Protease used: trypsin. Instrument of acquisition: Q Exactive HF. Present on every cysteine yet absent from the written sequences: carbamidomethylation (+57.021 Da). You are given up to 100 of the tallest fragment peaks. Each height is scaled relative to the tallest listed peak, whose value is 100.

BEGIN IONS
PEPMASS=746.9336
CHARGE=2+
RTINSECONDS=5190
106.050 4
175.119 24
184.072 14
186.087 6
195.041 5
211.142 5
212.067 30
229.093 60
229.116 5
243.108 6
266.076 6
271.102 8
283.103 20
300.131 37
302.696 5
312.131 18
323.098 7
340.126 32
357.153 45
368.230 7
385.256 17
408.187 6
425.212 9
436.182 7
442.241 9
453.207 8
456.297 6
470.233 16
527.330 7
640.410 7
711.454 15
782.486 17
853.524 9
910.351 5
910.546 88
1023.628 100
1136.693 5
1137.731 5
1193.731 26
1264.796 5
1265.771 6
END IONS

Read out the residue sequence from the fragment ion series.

In neutral form, the 2+ precursor at m/z 746.9336 has a mass of 1491.853 Da.

y series, read from the C-terminus, starting from water plus a proton (19.018):
y1 175.119: +156.101 = R
y3 385.256: +210.137 = perhaps L/I + P (order unknown)
y4 456.297: +71.041 = A
y5 527.330: +71.033 = A
y6 640.410: +113.080 = L/I
y7 711.454: +71.044 = A
y8 782.486: +71.032 = A
y9 853.524: +71.038 = A
y10 910.546: +57.022 = G
y11 1023.628: +113.082 = L/I
y13 1193.731: +170.103 = perhaps A + V, or G + L/I (order unknown)
What is left from the last y ion to MH+: 299.13 = a gap (residues unknown)

b ions: N-terminus first, starting mass one proton (1.007):
b2 229.093: +228.086 = perhaps M + P, or N + N (order unknown)
b3 300.131: +71.038 = A
b4 357.153: +57.022 = G
b5 470.233: +113.080 = L/I

The steps fix <228.086>AGLLGAAALAA<210.137>R, where a mass stands for residues that they leave open. I and L are not distinguished.

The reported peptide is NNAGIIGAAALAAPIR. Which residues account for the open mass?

228.086: NN, 228.086 by calculation
210.137: PI, 210.137 by calculation
Total: 1491.852 Da calculated, 1491.853 Da from the precursor.

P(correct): 99%
Ion assignments:
1023.628: y11
910.546: y10
229.093: b2
357.153: b4
300.131: b3
340.126: b4-NH3
212.067: b2-NH3
1193.731: y13
175.119: y1
283.103: b3-NH3
385.256: y3
782.486: y8
470.233: b5
711.454: y7
442.241: a5
853.524: y9
453.207: b5-NH3
368.230: y3-NH3
640.410: y6
527.330: y5
243.108: NAG internal
186.087: NA internal
456.297: y4
211.142: PI internal